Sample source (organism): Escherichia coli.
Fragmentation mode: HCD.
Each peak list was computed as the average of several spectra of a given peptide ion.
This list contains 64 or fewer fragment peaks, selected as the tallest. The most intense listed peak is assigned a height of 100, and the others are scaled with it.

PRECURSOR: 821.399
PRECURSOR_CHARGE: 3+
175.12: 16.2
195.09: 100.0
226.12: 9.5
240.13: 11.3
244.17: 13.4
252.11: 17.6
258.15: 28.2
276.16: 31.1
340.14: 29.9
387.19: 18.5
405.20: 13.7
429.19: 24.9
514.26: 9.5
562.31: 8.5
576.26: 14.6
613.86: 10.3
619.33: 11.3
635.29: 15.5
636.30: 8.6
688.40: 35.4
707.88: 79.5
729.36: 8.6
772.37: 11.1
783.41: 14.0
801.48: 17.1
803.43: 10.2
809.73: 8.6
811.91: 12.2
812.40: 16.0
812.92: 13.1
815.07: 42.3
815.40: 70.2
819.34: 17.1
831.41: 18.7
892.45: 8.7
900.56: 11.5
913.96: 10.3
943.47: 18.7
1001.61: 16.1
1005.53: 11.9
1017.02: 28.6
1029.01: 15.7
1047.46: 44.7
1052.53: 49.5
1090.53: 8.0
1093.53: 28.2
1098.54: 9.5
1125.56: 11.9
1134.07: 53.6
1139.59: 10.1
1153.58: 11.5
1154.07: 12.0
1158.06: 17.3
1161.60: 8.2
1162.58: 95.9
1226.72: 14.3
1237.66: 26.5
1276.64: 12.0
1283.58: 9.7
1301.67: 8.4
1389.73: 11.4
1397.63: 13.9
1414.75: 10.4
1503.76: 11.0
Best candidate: HGYAFN[+0.9840]ELDLGKREPVTEEEK
Estimated confidence: good, 90%
Calculated mass: 2461.1761 Da
Matched intensity: 37%
Cleavages seen: 9 of 20
Protein: Macrodomain Ori protein (maoP, P0ADN2)
Peak labels: 276.16 = y2, 405.20 = y3, 635.29 = y5, 831.41 = y7, 1301.67 = y11, 1414.75 = y12, 707.88 = y12^2, 195.09 = b2, 429.19 = b4, 576.26 = b5, 258.15 = y2-18, 387.19 = y3-18, 1098.54 = y9-18, 1125.56 = y19-18^2, 1154.07 = y20-18^2, 340.14 = b3-18, 815.40 = precursor-18^3, 636.30 = y5 iso1